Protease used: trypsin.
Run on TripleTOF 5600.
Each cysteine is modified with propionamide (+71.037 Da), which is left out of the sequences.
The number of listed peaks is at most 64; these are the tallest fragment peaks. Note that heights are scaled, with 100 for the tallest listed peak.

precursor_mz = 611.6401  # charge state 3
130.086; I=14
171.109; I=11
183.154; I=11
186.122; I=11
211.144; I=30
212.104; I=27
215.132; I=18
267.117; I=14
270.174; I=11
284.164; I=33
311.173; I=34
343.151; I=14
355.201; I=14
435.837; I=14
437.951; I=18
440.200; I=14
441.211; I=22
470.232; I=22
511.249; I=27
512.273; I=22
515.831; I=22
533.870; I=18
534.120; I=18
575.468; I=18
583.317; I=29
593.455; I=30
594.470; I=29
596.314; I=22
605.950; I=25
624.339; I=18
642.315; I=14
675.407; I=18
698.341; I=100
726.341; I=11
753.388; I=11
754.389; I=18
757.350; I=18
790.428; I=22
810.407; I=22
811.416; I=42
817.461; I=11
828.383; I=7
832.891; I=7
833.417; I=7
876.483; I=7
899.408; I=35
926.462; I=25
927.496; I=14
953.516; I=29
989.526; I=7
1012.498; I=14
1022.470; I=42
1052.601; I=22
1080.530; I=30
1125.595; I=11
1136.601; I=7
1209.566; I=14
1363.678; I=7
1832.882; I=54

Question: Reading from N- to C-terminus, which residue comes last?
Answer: K, lysine.

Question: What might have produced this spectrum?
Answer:
- APNVEIEGPDIDIEGHK (confidence 0.99)

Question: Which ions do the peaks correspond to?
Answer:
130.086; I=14 y(1)-NH3
171.109; I=11 ?
183.154; I=11 ?
186.122; I=11 ?
211.144; I=30 ?
212.104; I=27 ?
215.132; I=18 ?
267.117; I=14 ?
270.174; I=11 ?
284.164; I=33 ?
311.173; I=34 ?
343.151; I=14 ?
355.201; I=14 ?
435.837; I=14 ?
437.951; I=18 ?
440.200; I=14 ?
441.211; I=22 ?
470.232; I=22 y(4)
511.249; I=27 b(5)
512.273; I=22 ?
515.831; I=22 ?
533.870; I=18 ?
534.120; I=18 ?
575.468; I=18 ?
583.317; I=29 y(5)
593.455; I=30 ?
594.470; I=29 ?
596.314; I=22 ?
605.950; I=25 precursor-NH3+++
624.339; I=18 b(6)
642.315; I=14 ?
675.407; I=18 ?
698.341; I=100 y(6)
726.341; I=11 y(13)++
753.388; I=11 b(7)
754.389; I=18 ?
757.350; I=18 ?
790.428; I=22 ?
810.407; I=22 b(8)
811.416; I=42 y(7)
817.461; I=11 ?
828.383; I=7 ?
832.891; I=7 y(15)++
833.417; I=7 ?
876.483; I=7 ?
899.408; I=35 ?
926.462; I=25 y(8)
927.496; I=14 ?
953.516; I=29 ?
989.526; I=7 ?
1012.498; I=14 ?
1022.470; I=42 b(10)
1052.601; I=22 ?
1080.530; I=30 y(10)
1125.595; I=11 ?
1136.601; I=7 ?
1209.566; I=14 y(11)
1363.678; I=7 b(13)
1832.882; I=54 precursor

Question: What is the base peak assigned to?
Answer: m/z 698.341 is y(6): the last 6 residues (DIEGHK), charge 1+.

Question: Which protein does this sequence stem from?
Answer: PDZ domain-containing protein (A0A8P4KK15), residues 2648 to 2664.